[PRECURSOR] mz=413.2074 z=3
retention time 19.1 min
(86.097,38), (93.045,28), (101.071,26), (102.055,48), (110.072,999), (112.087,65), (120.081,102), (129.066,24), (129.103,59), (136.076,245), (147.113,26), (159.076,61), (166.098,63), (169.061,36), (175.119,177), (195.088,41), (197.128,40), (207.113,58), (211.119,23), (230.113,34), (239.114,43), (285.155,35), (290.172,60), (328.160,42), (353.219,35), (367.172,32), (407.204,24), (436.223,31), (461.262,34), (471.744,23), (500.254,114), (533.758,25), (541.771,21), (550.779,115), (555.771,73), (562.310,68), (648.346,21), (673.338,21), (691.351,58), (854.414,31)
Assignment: HTGAYETFRR (confident)
Mods: none
Chemical formula: C54H80N18O16
Precursor error: +0.3 ppm
Intensity explained: 79%
Bonds covered: 6 of 9
Measured neutral mass: 1236.600 Da
Fragment ions:
(86.097,38) = unknown, (93.045,28) = unknown, (101.071,26) = int(GA-CO), (102.055,48) = immonium E, (110.072,999) = immonium H, (112.087,65) = immonium R-NH3, (120.081,102) = immonium F, (129.066,24) = int(GA), (129.103,59) = unknown, (136.076,245) = immonium Y, (147.113,26) = unknown, (159.076,61) = int(TG), (166.098,63) = unknown, (169.061,36) = unknown, (175.119,177) = y(1), (195.088,41) = unknown, (197.128,40) = unknown, (207.113,58) = unknown, (211.119,23) = a(2), (230.113,34) = int(TGA), (239.114,43) = b(2), (285.155,35) = unknown, (290.172,60) = y(4)++, (328.160,42) = unknown, (353.219,35) = unknown, (367.172,32) = b(4), (407.204,24) = p-H2O+++, (436.223,31) = y(6)++, (461.262,34) = y(3)-NH3, (471.744,23) = y(7)++, (500.254,114) = y(8)++, (533.758,25) = unknown, (541.771,21) = y(9)-H2O++, (550.779,115) = y(9)++, (555.771,73) = unknown, (562.310,68) = y(4)-NH3, (648.346,21) = unknown, (673.338,21) = unknown, (691.351,58) = y(5)-NH3, (854.414,31) = y(6)-NH3

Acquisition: Enzymatic digestion was performed using trypsin. MS/MS on Q Exactive, fragmentation by HCD.